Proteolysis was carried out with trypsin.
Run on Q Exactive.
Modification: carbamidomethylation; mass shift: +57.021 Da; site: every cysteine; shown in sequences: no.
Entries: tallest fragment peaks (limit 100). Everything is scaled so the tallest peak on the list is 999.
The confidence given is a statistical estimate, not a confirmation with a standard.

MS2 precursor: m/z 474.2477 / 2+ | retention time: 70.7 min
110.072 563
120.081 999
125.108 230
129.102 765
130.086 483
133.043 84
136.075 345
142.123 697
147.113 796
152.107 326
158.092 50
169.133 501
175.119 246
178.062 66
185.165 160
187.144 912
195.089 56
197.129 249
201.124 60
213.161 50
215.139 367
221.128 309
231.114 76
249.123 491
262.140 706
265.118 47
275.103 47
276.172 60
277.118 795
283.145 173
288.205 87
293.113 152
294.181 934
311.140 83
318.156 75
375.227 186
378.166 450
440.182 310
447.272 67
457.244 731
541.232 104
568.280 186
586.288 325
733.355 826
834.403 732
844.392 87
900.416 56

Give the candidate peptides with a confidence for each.
LTFEYFK (near certain)

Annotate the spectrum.
120.081: F immonium, 129.102: y1-H2O, 130.086: y1-NH3, 136.075: Y immonium, 147.113: y1, 187.144: a2, 197.129: b2-H2O, 215.139: b2, 221.128: internal-TF-CO, 231.114: internal-TF-H2O, 249.123: internal-TF, 265.118: internal-EY-CO, 275.103: internal-EY-H2O, 276.172: y2-H2O, 277.118: internal-FE, 283.145: internal-YF-CO, 293.113: internal-EY, 294.181: y2, 311.140: internal-YF, 378.166: internal-TFE, 440.182: internal-FEY, 457.244: y3, 541.232: internal-TFEY, 568.280: y4-H2O, 586.288: y4, 733.355: y5, 834.403: y6

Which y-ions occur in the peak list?
y1, y2, y3, y4, y5 and y6.